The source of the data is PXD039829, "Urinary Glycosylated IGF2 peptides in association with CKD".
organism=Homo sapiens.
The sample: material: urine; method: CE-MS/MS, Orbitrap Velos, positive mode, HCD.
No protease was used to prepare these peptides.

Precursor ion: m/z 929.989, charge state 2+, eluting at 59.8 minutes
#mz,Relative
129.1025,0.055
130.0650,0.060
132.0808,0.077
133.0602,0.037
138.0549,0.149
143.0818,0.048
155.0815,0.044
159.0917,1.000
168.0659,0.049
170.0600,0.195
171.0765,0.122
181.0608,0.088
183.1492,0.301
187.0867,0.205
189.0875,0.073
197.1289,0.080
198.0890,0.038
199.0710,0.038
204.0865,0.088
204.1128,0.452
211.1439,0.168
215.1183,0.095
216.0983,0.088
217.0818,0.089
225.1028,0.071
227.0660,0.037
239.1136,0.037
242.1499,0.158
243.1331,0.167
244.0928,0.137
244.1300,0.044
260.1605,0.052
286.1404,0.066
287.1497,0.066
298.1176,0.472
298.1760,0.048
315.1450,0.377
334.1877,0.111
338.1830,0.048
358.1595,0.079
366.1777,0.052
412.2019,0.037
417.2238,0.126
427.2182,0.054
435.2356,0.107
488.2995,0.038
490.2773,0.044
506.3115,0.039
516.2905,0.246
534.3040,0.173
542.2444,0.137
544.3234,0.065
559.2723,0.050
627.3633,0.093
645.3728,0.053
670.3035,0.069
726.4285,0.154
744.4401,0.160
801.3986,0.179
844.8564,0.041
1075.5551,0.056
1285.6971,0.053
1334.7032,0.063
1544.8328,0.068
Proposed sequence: WQPIPVHTVPLSEDQL
Probability correct: 0.90
Formula: C86H131N21O25; Theoretical neutral mass: 1857.9625 Da; Cleavages seen: 5 of 15; Species: Homo sapiens; Residues the ladder does not order: W1-Q2, P5-V9, P10-D14, Q15-L16
Peak assignments: [(159.0917, "W immonium"), (242.1499, "y2-18"), (243.1331, "y2-17"), (260.1605, "y2"), (287.1497, "a2"), (298.1176, "b2-17"), (298.1760, "int TVP"), (315.1450, "b2"), (334.1877, "int PVH"), (338.1830, "int VHT"), (358.1595, "y3-17"), (412.2019, "b3"), (427.2182, "int PLSE"), (435.2356, "int PVHT"), (534.3040, "int PVHTV"), (542.2444, "int PLSED"), (544.3234, "int PIPVH"), (645.3728, "int PIPVHT"), (670.3035, "int PLSEDQ"), (801.3986, "y7"), (1334.7032, "y12"), (1544.8328, "y14")]